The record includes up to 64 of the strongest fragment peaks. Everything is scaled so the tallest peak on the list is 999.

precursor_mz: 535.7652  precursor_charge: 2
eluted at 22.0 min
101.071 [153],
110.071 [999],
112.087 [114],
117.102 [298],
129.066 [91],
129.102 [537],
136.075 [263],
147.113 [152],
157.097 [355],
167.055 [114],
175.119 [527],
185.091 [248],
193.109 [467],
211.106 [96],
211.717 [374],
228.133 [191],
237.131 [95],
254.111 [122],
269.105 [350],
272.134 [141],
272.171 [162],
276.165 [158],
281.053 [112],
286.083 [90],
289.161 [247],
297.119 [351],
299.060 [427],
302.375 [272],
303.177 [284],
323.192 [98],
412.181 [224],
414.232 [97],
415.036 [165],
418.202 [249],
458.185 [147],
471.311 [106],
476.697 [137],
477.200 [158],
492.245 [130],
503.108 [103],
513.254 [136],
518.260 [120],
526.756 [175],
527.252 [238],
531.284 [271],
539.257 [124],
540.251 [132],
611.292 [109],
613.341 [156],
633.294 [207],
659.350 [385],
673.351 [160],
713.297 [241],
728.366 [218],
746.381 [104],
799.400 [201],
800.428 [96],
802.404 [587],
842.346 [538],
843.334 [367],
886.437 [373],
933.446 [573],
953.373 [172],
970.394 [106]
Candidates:
1) SPSADSIHTR (prob. 99%)
Theoretical neutral mass: 1069.5152 Da | Precursor mass error: +0.6 ppm | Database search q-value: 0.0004 | Source protein: Phosphatidylinositide phosphatase SAC2 (Inpp5f, Q8CDA1) | Position in protein: 941-950 | Precursor neutral mass: 1069.516 Da | Order not fixed by the main ion series: S6-H8
Ion assignments:
101.071 [153] unassigned,
110.071 [999] immonium H,
112.087 [114] immonium R-NH3,
117.102 [298] unassigned,
129.066 [91] unassigned,
129.102 [537] unassigned,
136.075 [263] unassigned,
147.113 [152] unassigned,
157.097 [355] a2,
167.055 [114] unassigned,
175.119 [527] y1,
185.091 [248] b2,
193.109 [467] unassigned,
211.106 [96] unassigned,
211.717 [374] unassigned,
228.133 [191] unassigned,
237.131 [95] unassigned,
254.111 [122] b3-H2O,
269.105 [350] unassigned,
272.134 [141] unassigned,
272.171 [162] unassigned,
276.165 [158] y2,
281.053 [112] unassigned,
286.083 [90] unassigned,
289.161 [247] unassigned,
297.119 [351] unassigned,
299.060 [427] unassigned,
302.375 [272] unassigned,
303.177 [284] unassigned,
323.192 [98] unassigned,
412.181 [224] unassigned,
414.232 [97] unassigned,
415.036 [165] unassigned,
418.202 [249] unassigned,
458.185 [147] b5,
471.311 [106] unassigned,
476.697 [137] unassigned,
477.200 [158] unassigned,
492.245 [130] y9++,
503.108 [103] unassigned,
513.254 [136] unassigned,
518.260 [120] unassigned,
526.756 [175] precursor-H2O++,
527.252 [238] precursor-NH3++,
531.284 [271] unassigned,
539.257 [124] unassigned,
540.251 [132] unassigned,
611.292 [109] unassigned,
613.341 [156] y5,
633.294 [207] unassigned,
659.350 [385] unassigned,
673.351 [160] unassigned,
713.297 [241] unassigned,
728.366 [218] y6,
746.381 [104] unassigned,
799.400 [201] y7,
800.428 [96] unassigned,
802.404 [587] unassigned,
842.346 [538] unassigned,
843.334 [367] unassigned,
886.437 [373] y8,
933.446 [573] unassigned,
953.373 [172] unassigned,
970.394 [106] unassigned

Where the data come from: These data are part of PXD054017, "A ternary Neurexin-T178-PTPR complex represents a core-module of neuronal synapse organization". Species listed for the study: Mus musculus and Rattus norvegicus. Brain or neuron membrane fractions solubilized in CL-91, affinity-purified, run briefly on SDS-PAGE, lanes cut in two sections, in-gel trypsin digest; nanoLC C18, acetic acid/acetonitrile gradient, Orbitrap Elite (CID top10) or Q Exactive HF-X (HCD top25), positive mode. Recorded for this sample: material: brain membrane fraction; treatment: none (input membranes); method: Q Exactive HF-X, HCD top25. Digestion protease: trypsin. Peptide fragmentation: HCD.